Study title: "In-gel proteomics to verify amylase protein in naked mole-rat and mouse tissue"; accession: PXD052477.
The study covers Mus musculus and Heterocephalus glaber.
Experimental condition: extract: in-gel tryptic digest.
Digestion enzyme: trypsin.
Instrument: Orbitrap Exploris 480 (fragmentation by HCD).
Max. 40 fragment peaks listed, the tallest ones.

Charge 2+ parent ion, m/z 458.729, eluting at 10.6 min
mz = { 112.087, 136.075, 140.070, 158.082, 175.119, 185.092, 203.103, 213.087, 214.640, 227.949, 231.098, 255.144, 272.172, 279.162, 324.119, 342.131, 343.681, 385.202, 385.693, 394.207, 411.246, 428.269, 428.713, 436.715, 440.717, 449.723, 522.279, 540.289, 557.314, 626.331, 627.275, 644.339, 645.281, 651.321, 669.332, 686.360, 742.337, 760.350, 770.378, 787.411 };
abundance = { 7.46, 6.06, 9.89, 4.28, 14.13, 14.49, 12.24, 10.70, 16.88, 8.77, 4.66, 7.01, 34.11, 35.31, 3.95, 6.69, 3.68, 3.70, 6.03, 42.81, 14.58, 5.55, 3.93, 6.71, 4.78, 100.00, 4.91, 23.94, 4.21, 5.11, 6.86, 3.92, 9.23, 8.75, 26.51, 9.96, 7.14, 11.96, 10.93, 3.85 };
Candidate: ETEERPR (99%)
Theoretical neutral mass: 915.4410 Da
Backbone bonds with an ion: 6 of 6
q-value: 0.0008
From protein: thioredoxin-dependent peroxiredoxin (PRDX4, G5BCE5)
Location: 38-44
Protein's organism: Heterocephalus glaber
Termini: one end was not made by the enzyme
Order not fixed by the main ion series: none
Fragment ions: 112.087 Imm-R-NH3 | 175.119 y1 | 203.103 a2 | 213.087 b2-H2O | 231.098 b2 | 255.144 y2-NH3 | 272.172 y2 | 279.162 y4²⁺ | 342.131 b3-H2O | 343.681 y5²⁺ | 385.202 y6-H2O²⁺ | 385.693 y6-NH3²⁺ | 394.207 y6²⁺ | 411.246 y3-NH3 | 428.269 y3 | 449.723 prec-H2O²⁺ | 540.289 y4-NH3 | 557.314 y4 | 627.275 b5-H2O | 645.281 b5 | 669.332 y5-NH3 | 686.360 y5 | 742.337 b6 | 770.378 y6-NH3 | 787.411 y6